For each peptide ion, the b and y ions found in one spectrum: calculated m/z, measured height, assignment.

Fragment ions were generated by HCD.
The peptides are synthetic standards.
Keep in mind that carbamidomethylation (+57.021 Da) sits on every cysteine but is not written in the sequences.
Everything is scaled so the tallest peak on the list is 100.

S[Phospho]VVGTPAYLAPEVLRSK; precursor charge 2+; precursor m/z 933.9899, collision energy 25
147.113	1	y1
234.145	3	y2
267.074	5	b2
366.142	15	b3
390.246	5	y3
423.164	5	b4
503.330	6	y4
524.212	15	b5
602.398	4	y5
672.388	77	y12++
722.912	21	y13++
751.422	67	y14++
800.956	46	y15++
828.494	76	y7
850.491	16	y16++
899.531	49	y8
968.449	3	b9
1012.615	27	y9
1039.486	6	b10
1175.678	15	y10
1246.715	5	y11
1343.768	100	y12
1501.837	12	y14

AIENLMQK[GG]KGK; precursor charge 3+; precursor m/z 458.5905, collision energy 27
147.113	2	y1
185.128	11	b2
204.134	4	y2
332.229	2	y3
417.237	4	y6++
473.779	7	y7++
530.800	17	y8++
574.367	4	y4
595.322	100	y9++
651.864	12	y10++
702.426	6	y5
833.466	8	y6
946.550	3	y7

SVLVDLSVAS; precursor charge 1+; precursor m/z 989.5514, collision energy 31
187.108	31	b2
300.192	100	b3
399.260	38	b4
514.287	36	b5
627.371	12	b6
714.403	11	b7

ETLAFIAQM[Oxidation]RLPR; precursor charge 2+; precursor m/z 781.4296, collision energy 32
175.119	100	y1
231.098	33	b2
272.172	100	y2
344.182	67	b3
385.256	33	y3
415.219	67	b4
562.287	33	b5
675.371	33	b6

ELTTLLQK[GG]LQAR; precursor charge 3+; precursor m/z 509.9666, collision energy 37
175.119	22	y1
243.134	12	b2
246.156	34	y2
344.182	2	b3
365.222	9	y5++
374.215	79	y3
429.251	11	y6++
445.229	2	b4
485.793	19	y7++
487.299	100	y4
542.335	5	y8++
558.313	2	b5
592.859	2	y9++
729.437	92	y5
799.456	1	b7
857.495	87	y6
970.579	59	y7
1083.663	15	y8

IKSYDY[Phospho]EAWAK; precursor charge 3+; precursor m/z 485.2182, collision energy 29
147.113	31	y1
159.094	27	Imm-W
218.150	48	y2
238.137	3	y4++
242.186	10	b2
304.158	5	b5++
329.218	2	b3
404.229	42	y3
425.673	5	b6++
475.266	60	y4
481.686	5	y7++
490.194	3	b7++
492.282	3	b4
563.218	5	y8++
604.309	28	y5
607.309	23	b5
670.782	100	y10++
847.339	23	y6
850.338	16	b6
962.366	20	y7
979.381	11	b7
1050.418	8	b8
1125.429	8	y8
1212.461	14	y9

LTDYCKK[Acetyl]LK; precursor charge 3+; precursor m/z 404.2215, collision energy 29
147.113	19	y1
215.139	5	b2
260.197	9	y2
359.718	16	y5++
430.302	25	y3
441.249	73	y6++
498.763	51	y7++
549.287	100	y8++
558.397	27	y4
718.428	38	y5
881.491	25	y6
951.460	5	b7
996.518	5	y7

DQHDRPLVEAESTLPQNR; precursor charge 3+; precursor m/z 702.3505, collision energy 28
175.119	14	y1
244.093	9	b2
257.640	18	y4++
381.152	5	b3
431.712	18	b7++
481.246	18	b8++
514.273	100	y4
545.767	64	b9++
581.286	41	b10++
627.357	23	y5
645.807	45	b11++
652.280	9	b5
689.323	14	b12++
728.405	27	y6
739.847	9	b13++
805.436	14	y14++
815.437	45	y7
862.417	9	b7
862.950	9	y15++
931.479	32	y16++
944.480	23	y8
961.485	23	b8
1015.517	18	y9
1144.559	18	y10

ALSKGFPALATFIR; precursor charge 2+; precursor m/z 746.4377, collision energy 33
175.119	12	y1
185.128	11	b2
272.160	2	b3
288.203	2	y2
400.255	2	b4
444.769	2	y8++
457.277	9	b5
536.319	4	y4
604.345	11	b6
607.356	7	y5
610.861	10	y11++
654.377	8	y12++
701.398	4	b7
720.440	5	y6
791.477	6	y7
888.530	100	y8
1035.599	17	y9
1092.620	56	y10
1220.715	3	y11
1307.747	6	y12

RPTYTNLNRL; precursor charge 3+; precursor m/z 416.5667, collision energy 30
132.102	3	y1
254.161	49	b2
288.203	21	y2
310.164	6	b5++
355.209	91	b3
402.246	100	y3
515.330	66	y4
518.272	75	b4
619.320	22	b5
629.373	65	y5
730.421	16	y6
733.363	46	b6

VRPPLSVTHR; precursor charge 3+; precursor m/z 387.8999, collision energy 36
156.593	6	y2++
175.119	60	y1
207.116	6	y3++
225.645	7	b4++
256.177	43	b2
312.178	22	y2
353.230	100	b3
413.226	66	y3
494.290	2	b9++
512.294	22	y4
531.812	2	y9++
563.366	16	b5
599.326	56	y5
650.398	21	b6
712.410	6	y6
809.463	2	y7

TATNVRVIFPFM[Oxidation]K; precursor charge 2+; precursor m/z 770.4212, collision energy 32
147.113	18	y1
173.092	8	b2
294.148	32	y2
428.256	6	b8++
501.790	6	b9++
538.269	34	y4
550.317	7	b10++
623.851	6	b11++
643.352	9	b6
685.338	12	y5
742.421	8	b7
855.505	32	b8
1002.573	100	b9
1246.694	38	b11
1367.750	6	y11
1393.730	7	b12

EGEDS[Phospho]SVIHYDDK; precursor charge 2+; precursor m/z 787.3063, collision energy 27
147.113	22	y1
262.140	79	y2
377.167	26	y3
540.230	54	y4
677.289	100	y5
722.785	8	y12++
790.373	39	y6
889.441	10	y7
976.473	18	y8
1197.446	12	b10
1312.473	13	b11

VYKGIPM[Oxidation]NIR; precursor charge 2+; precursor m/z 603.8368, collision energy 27
175.119	5	y1
263.139	13	b2
391.234	6	b3
402.246	1	y3
448.255	15	b4
472.771	100	y8++
549.281	2	y4
554.303	29	y9++
561.340	38	b5
646.334	99	y5
759.418	8	y6
816.440	76	y7
944.535	26	y8
1032.555	1	b9
1107.598	1	y9